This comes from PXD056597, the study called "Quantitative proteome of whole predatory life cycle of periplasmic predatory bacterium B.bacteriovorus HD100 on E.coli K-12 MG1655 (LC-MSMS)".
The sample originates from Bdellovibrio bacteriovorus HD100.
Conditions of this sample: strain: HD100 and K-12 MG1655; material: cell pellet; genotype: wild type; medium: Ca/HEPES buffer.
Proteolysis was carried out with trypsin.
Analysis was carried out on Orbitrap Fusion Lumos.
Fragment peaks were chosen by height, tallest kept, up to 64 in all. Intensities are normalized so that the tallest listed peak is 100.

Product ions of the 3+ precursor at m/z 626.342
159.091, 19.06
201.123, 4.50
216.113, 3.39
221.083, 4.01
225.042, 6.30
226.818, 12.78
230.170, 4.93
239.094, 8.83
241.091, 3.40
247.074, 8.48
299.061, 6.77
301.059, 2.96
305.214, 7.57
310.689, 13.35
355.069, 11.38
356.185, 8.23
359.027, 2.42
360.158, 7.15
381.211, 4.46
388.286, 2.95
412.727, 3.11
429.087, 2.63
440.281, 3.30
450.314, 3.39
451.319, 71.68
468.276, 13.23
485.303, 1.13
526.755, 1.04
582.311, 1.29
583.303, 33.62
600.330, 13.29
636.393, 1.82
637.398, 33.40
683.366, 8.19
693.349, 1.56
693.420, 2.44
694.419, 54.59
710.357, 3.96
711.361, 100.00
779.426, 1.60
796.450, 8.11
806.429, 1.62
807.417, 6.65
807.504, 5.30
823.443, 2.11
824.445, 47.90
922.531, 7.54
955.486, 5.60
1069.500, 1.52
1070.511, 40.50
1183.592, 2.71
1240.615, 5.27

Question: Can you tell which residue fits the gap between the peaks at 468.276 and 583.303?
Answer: The separation is 115.027, consistent with aspartate (D) at residue mass 115.027.

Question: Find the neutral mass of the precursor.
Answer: 1876.004 Da, which is the difference m/z − 1.00728 multiplied by 3.

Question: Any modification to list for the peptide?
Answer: Yes. On the peptide: a TMTpro tag on the N-terminus and a TMTpro tag on K10.

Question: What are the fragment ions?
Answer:
m/z 159.091: W immonium
m/z 247.074: MD internal
m/z 305.214: cleaved tag
m/z 310.689: y_2-NH3^2+
m/z 360.158: LMD internal
m/z 440.281: a_1
m/z 451.319: y_1
m/z 468.276: b_1
m/z 583.303: b_2
m/z 637.398: y_2
m/z 683.366: a_3
m/z 693.349: b_3-H2O
m/z 694.419: y_3
m/z 711.361: b_3
m/z 796.450: a_4
m/z 806.429: b_4-H2O
m/z 807.417: b_4-NH3
m/z 807.504: y_4
m/z 824.445: b_4
m/z 922.531: y_5
m/z 955.486: b_5
m/z 1070.511: b_6
m/z 1183.592: b_7
m/z 1240.615: b_8

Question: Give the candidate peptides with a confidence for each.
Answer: {"[+304.2071]-YDQLMDLGWK[+304.2071]": "confident"}

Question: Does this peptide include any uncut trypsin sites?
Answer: No site was missed.

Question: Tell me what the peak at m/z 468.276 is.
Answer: The peak at m/z 468.276 belongs to b_1, i.e. the first residue (Y), charge 1+.

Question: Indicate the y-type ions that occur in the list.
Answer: y1, y2, y3, y4 and y5.